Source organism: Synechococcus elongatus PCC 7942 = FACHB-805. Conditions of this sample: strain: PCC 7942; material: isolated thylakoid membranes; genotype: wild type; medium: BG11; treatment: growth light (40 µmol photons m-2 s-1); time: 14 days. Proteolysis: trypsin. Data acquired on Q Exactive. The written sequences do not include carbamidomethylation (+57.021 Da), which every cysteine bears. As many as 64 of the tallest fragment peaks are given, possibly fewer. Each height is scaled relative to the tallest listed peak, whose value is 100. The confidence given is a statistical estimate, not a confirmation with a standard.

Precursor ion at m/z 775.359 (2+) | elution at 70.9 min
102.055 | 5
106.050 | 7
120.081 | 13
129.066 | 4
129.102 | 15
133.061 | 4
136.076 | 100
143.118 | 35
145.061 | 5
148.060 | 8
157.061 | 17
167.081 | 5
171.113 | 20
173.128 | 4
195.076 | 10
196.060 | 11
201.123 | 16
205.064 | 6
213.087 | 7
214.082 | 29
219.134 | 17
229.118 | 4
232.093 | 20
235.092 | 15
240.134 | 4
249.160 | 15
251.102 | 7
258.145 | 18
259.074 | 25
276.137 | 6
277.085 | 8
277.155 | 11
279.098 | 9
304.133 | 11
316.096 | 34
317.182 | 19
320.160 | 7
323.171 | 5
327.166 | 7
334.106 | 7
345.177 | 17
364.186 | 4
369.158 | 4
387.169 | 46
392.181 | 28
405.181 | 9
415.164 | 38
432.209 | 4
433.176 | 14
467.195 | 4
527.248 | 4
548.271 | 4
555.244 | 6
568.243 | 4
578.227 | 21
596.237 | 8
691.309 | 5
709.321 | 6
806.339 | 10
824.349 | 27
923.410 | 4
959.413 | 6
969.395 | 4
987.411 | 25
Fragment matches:
m/z 106.050: y1
m/z 219.134: y2
m/z 277.085: b2
m/z 334.106: b3
m/z 433.176: b4
m/z 596.237: b5
m/z 709.321: b6
m/z 824.349: b7
m/z 987.411: b8
m/z 201.123: y2-H2O
m/z 258.145: y3-H2O
m/z 345.177: y4-H2O
m/z 432.209: y5-H2O
m/z 213.087: b2-CH4SO
m/z 259.074: b2-H2O
m/z 316.096: b3-H2O
m/z 415.164: b4-H2O
m/z 578.227: b5-H2O
m/z 691.309: b6-H2O
m/z 806.339: b7-H2O
m/z 923.410: b8-CH4SO
m/z 969.395: b8-H2O
m/z 102.055: a1
m/z 405.181: a4
m/z 568.243: a5
m/z 959.413: a8
m/z 143.118: internal GL-CO
m/z 145.061: internal SG
m/z 171.113: internal GL
m/z 205.064: internal M(ox)G
m/z 214.082: internal SSG-H2O
m/z 229.118: internal LD
m/z 232.093: internal SSG
m/z 249.160: internal YL-CO
m/z 251.102: internal DY-CO
m/z 277.155: internal YL
m/z 279.098: internal DY
m/z 304.133: internal M(ox)GV
m/z 320.160: internal GVY
m/z 364.186: internal YIS
m/z 392.181: internal YLD
m/z 467.195: internal M(ox)GVY
m/z 555.244: internal YLDY
m/z 136.076: immonium Y
Ranking:
* EM(ox)GVYLDYISSGLS | 0.99
Explained intensity: 76%
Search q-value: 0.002
Taxon: Synechococcus sp.
Neutral mass: 1548.703 Da
Residues whose order the peaks leave open: E1-M2, I9-G12